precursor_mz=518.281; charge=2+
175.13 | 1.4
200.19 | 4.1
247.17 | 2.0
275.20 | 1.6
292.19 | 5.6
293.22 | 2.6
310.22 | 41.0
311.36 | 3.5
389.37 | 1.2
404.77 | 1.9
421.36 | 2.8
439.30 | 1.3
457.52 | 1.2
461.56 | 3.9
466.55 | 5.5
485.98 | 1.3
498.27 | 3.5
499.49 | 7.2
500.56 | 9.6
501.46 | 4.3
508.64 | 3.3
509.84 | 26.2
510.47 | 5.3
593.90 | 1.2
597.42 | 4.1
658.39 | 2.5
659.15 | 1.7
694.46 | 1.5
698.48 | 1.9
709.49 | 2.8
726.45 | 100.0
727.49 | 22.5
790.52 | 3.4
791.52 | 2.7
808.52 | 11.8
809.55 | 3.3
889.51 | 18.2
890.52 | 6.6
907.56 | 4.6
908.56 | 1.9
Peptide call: NINRVEYK (0.99)
Formula: C45H74N14O14; Share of listed intensity explained: 70%; Protein: Large ribosomal subunit protein uL15 (rplO, Q8A495); Order not fixed by the main ion series: N1-I2, N3-R4
Fragment assignments: 310.22: y2 +YK | 439.30: y3 +E | 808.52: y6 +NRV | 498.27: b4 | 597.42: b5 +V | 726.45: b6 +E | 889.51: b7 +Y | 292.19: y2-H2O | 421.36: y3-H2O | 790.52: y6-H2O | 709.49: b6-NH3 | 200.19: a2 | 727.49: b6 iso1 | 809.55: y6 iso1 | 890.52: b7 iso1

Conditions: Species: Bacteroides thetaiotaomicron. Sample details: strain: 3731. Digested with trypsin. How were the spectra acquired? On LTQ Orbitrap Classic, using CID. Fragment masses are of low resolution, good to about 0.5 m/z.